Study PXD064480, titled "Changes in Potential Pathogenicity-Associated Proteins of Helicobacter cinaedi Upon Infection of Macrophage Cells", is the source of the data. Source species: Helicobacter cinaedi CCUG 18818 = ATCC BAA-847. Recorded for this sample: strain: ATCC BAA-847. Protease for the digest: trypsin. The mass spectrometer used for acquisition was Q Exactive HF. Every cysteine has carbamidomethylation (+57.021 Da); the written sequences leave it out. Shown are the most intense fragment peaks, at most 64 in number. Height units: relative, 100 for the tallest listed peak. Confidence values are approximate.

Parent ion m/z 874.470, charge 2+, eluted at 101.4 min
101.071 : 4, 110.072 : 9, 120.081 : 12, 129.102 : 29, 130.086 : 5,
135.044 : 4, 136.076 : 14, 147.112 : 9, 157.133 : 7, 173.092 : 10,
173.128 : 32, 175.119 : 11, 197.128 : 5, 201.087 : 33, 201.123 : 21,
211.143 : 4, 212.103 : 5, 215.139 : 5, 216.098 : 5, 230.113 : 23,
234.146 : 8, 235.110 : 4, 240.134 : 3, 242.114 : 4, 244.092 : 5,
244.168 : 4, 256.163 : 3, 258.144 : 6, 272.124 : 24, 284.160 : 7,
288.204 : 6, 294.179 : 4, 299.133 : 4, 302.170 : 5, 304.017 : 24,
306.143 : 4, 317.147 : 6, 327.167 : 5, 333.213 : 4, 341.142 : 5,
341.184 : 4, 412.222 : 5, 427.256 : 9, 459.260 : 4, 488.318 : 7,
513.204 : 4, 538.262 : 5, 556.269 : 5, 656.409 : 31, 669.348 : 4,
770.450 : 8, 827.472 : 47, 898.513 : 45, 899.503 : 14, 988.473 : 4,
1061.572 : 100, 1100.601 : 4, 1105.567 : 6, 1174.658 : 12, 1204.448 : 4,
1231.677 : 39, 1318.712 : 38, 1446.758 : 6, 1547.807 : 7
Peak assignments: immonium Q at 101.071 | immonium Y at 136.076 | a2+ at 173.128 | y1+ at 175.119 | int(IT-H2O) at 197.128 | b2+ at 201.123 | int(NP) at 212.103 | int(IT) at 215.139 | int(QS) at 216.098 | int(TQ) at 230.113 | int(SGI-H2O) at 240.134 | int(SGI) at 258.144 | b3-H2O+ at 284.160 | y2+ at 288.204 | int(TQS-H2O) at 299.133 | b3+ at 302.170 | int(TQS) at 317.147 | b4-H2O+ at 412.222 | y4+ at 488.318 | b6-H2O+ at 556.269 | y6+ at 656.409 | b7-H2O+ at 669.348 | y7+ at 770.450 | y8+ at 827.472 | y9+ at 898.513 | y10+ at 1061.572 | y11+ at 1174.658 | y12+ at 1231.677 | y13+ at 1318.712 | y14+ at 1446.758 | y15+ at 1547.807
Ranked matches:
  SITQSGIYAGNPASLLR: 0.99
Modifications: none
Molecular formula: C76H126N22O25
Matched intensity: 65%
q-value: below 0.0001
From protein: Acetyltransferase (HCBAA847_0113, A0AAI8MKQ0)
Protein positions: 132-148
Measured neutral mass: 1746.925 Da
Order taken from the database: S1-I2, P12-A13, S14-L15